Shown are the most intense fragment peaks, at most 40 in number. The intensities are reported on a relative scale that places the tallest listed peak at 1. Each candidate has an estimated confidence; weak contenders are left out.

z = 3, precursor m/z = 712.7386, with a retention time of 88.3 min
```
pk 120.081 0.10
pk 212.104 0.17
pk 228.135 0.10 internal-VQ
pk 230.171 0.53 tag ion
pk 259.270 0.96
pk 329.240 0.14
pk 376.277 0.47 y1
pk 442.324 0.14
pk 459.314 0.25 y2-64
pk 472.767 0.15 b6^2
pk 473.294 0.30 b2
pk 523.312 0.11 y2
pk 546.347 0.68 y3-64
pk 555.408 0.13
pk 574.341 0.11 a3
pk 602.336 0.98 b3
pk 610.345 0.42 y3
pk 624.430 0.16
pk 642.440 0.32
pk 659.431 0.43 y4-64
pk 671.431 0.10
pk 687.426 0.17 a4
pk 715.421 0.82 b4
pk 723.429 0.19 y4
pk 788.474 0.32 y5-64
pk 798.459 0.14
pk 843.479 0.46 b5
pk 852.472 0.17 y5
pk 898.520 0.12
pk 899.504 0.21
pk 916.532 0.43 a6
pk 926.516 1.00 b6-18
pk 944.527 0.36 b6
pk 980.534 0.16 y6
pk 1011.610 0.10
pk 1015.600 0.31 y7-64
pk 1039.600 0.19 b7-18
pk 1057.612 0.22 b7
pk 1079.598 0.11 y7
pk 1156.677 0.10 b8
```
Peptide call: K[TMT6plex]DELQTIVQELSM[Oxidation]K[TMT6plex]
Posterior probability: 99%
Runners-up: none
Mods: a TMT 6/10/11-plex tag on K1, oxidation on M13 and a TMT 6/10/11-plex tag on K14
Formula: C87[13C]8H164N20[15N]2O30S
Calculated mass: 2135.1914 Da
Error: +1.2 ppm
Cleavages seen: 12 of 13
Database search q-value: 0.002
Protein: Chaperone protein DnaK (dnaK, P17820)
Location: 558-571
Protein's organism: Bacillus subtilis
Precursor neutral mass: 2135.194 Da
Residues whose order the peaks leave open: K1-D2

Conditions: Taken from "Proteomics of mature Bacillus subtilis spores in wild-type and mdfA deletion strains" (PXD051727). Sample source (organism): Bacillus subtilis PY79. Experimental condition: strain: PY79; material: mature spores; extract: high pH reversed-phase peptide fraction; fraction: 4. Digestion was done with trypsin. Data were collected on Orbitrap Fusion.